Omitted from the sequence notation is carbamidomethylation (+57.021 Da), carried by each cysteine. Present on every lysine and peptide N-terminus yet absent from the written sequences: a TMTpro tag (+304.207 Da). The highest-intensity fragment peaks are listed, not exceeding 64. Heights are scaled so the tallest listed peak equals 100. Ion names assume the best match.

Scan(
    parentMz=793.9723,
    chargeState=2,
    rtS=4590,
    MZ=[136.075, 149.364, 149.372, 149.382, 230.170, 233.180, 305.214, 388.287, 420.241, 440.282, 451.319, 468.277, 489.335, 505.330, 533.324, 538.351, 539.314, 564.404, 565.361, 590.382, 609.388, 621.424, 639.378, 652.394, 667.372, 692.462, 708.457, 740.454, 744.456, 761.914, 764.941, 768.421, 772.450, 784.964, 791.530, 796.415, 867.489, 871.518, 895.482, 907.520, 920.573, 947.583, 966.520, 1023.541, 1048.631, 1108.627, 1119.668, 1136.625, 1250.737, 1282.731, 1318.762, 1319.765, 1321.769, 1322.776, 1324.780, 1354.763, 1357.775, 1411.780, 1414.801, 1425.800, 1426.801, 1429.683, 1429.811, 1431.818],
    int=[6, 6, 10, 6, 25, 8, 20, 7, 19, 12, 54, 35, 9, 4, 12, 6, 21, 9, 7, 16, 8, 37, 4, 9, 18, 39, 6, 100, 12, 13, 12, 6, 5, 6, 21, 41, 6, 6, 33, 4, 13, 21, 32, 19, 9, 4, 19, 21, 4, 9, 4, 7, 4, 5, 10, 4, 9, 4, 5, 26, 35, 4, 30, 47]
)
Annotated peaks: 451.319 y1, 564.404 y2, 621.424 y3, 692.462 y4, 791.530 y5, 920.573 y6, 1048.631 y7, 1119.668 y8, 468.277 b1, 539.314 b2, 667.372 b3, 796.415 b4, 895.482 b5, 966.520 b6, 1023.541 b7, 1136.625 b8, 440.282 a1, 639.378 a3, 768.421 a4, 867.489 a5, 1108.627 a8, 784.964 parent-H2O²⁺, 136.075 imm Y, 305.214 whole tag
Ranked matches: {"YAQEVAGLK": "99%"}
Modifications: only the fixed ones
Formula: C60[13C]14H121N13[15N]4O20
Matched intensity: 47%
From protein: CAP-Gly domain-containing linker protein 2 (CLIP2, Q9UDT6)
Protein positions: 588-596
Measured neutral mass: 1585.930 Da
Stretches of unproven order: none

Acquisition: Biological source: Homo sapiens. Recorded for this sample: strain: GSC456; material: glioblastoma stem cells; health: glioblastoma; fraction: 04. The protease here was trypsin. MS2 spectra: HCD, acquired on Orbitrap Fusion Lumos.